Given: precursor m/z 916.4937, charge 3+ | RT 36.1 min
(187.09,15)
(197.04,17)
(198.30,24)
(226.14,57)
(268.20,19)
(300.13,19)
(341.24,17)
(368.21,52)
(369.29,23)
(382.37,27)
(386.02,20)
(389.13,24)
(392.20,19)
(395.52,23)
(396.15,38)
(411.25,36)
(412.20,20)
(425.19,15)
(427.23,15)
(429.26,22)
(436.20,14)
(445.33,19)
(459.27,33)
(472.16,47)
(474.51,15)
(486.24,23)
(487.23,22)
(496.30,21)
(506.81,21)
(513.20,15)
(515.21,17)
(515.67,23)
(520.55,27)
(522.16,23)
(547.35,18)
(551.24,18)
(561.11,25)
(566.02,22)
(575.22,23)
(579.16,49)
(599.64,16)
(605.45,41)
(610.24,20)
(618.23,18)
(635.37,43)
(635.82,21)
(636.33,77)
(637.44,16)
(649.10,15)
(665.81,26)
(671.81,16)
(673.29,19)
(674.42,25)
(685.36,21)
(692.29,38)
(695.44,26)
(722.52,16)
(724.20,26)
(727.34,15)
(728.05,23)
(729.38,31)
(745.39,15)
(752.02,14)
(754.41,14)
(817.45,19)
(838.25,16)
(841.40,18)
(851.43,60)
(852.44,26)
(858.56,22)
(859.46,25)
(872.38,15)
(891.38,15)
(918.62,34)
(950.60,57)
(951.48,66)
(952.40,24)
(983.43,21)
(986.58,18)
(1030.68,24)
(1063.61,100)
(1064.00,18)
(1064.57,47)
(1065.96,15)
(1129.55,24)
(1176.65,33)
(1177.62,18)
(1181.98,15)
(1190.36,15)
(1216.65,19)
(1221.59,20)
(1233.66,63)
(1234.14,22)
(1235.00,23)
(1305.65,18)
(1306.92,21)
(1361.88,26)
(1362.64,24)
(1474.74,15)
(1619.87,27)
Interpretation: GDPAHTLPQLVSGLGAGLLVTDYSPLR [almost certain]
Calculated mass: 2746.4654 Da; Share of listed intensity explained: 30%; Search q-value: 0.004; From protein: Deoxyribodipyrimidine photo-lyase (PHR2, Q9XHE2); Protein positions: 144-170; Taxon: Chlamydomonas reinhardtii; Stretches of unproven order: G1-A4, H5-T6, P8-Q9, L10-V11, L14-G15, T21-D22, S24-R27
Assignments: 341.24 b4, 368.21 y3-NH3, 459.27 b9^2, 472.16 y4, 551.24 a6, 579.16 b6, 635.37 y5, 692.29 b7, 722.52 b15^2, 851.43 y7, 852.44 y7 isotope, 859.46 y17^2 or y25^3, 950.60 y8, 1063.61 y9, 1129.55 b11, 1176.65 y10, 1177.62 y10 isotope, 1216.65 b12, 1221.59 b25-H2O^2, 1233.66 y11, 1474.74 y14

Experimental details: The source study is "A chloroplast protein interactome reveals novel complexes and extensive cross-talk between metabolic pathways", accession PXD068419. Sample from Chlamydomonas reinhardtii. Sample details: material: cells; genotype: expressing Venus-3xFLAG-tagged chloroplast protein; treatment: anti-FLAG affinity purification; medium: TP medium, air bubbling, 150 umol photons m-2 s-1 light; extract: FLAG pull-down eluate, in-gel tryptic digest. Digested with trypsin. MS/MS acquired on Orbitrap Fusion Lumos. The fragment scans are low resolution (about ±0.5 m/z).